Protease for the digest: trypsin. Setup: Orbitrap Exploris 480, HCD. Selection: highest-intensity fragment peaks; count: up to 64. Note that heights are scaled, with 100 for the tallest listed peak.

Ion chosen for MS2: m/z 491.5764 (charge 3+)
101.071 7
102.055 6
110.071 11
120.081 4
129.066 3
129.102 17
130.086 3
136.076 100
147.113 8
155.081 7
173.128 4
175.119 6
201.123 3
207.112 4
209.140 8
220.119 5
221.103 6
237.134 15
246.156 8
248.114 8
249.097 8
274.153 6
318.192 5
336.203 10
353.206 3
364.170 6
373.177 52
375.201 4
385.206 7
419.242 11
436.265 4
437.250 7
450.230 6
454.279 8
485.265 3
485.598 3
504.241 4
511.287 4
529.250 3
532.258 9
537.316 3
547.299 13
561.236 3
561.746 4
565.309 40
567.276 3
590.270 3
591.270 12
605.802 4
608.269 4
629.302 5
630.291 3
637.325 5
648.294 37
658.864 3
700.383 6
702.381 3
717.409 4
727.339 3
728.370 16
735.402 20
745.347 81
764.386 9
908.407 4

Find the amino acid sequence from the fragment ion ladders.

The precursor m/z of 491.5764 at charge 3+ translates to a neutral mass of 1471.707 Da.

y ions: C-terminus first, starting mass water plus a proton (19.018):
y1 175.119: +156.101 = R
y2 246.156: +71.037 = A
y3 375.201: +129.045 = E
y4 504.241: +129.040 = E
y5 591.270: +87.029 = S
y6 648.294: +57.024 = G
y7 745.347: +97.053 = P
y8 908.407: +163.060 = Y
Difference between MH+ and the last y ion: 564.31 = a gap (residues unknown)

The b-ion series, read from the N-terminus, with a start of 1.007 (one proton):
b2 237.134: +236.127 = a gap, perhaps H + V
b3 336.203: +99.069 = V
b4 437.250: +101.047 = T
b5 565.309: +128.059 = Q
b6 728.370: +163.061 = Y

The steps fix [236.127 Da]VTQYPGSEEAR, where a mass stands for residues that they leave open.

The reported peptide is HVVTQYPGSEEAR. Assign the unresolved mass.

236.127: HV, 236.127 by calculation
Total: 1471.706 Da calculated, 1471.707 Da from the precursor.

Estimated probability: 99%
Peak identities:
101.07	imm(Q)
102.06	imm(E)
110.07	imm(H)
136.08	imm(Y)
155.08	internal PG
173.13	internal VT-CO
175.12	y1
201.12	internal VT
209.14	a2
237.13	b2
246.16	y2
274.15	b5-H2O²⁺
318.19	b3-H2O
336.20	b3
364.17	y7-H2O²⁺
373.18	y7²⁺
375.20	y3
419.24	b4-H2O
437.25	b4
504.24	y4
537.32	a5
547.30	b5-H2O
565.31	b5
591.27	y5
648.29	y6
727.34	y7-H2O
728.37	b6
745.35	y7
908.41	y8